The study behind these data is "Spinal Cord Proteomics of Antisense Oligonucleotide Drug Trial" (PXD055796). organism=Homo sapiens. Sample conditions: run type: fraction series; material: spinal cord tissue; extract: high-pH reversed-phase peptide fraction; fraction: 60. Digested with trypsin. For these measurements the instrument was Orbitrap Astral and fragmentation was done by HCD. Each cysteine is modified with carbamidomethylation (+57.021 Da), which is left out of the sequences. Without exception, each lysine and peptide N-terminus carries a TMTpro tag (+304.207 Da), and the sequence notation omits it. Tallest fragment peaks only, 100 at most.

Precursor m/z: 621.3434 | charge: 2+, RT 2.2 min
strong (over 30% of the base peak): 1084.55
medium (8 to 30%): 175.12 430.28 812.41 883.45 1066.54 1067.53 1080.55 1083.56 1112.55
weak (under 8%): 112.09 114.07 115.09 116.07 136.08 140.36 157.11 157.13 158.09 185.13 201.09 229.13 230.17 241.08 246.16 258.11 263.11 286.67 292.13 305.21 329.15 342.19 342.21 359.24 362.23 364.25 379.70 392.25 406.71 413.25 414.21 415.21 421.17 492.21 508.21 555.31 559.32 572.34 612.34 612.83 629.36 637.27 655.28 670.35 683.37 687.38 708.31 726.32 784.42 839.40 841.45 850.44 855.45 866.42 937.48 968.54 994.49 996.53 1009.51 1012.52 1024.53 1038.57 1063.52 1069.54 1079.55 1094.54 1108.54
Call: TYNEALAR, high
Mods: only the fixed ones; Monoisotopic mass: 1240.6736 Da; Precursor mass error: -1.1 ppm; Share of listed intensity explained: 29%; Cleavages seen: 5 of 7; From protein: Protein unc-13 homolog D (UNC13D, Q70J99)
Peak annotations: 175.12 [y1], 430.28 [y4], 883.45 [b5], 812.41 [b4], 683.37 [b3], 229.13 [y2-NH3], 996.53 [b6], 158.09 [y1-NH3], 246.16 [y2], 305.21 [whole tag], 342.21 [y3-NH3], 112.09 [imm. R-NH3], 559.32 [y5], 359.24 [y3], 413.25 [y4-NH3], 612.83 [precursor-NH3^2], 855.45 [a5], 968.54 [a6], 866.42 [b5-NH3], 136.08 [imm. Y], 157.11 [y1-H2O], 612.34 [precursor-H2O^2]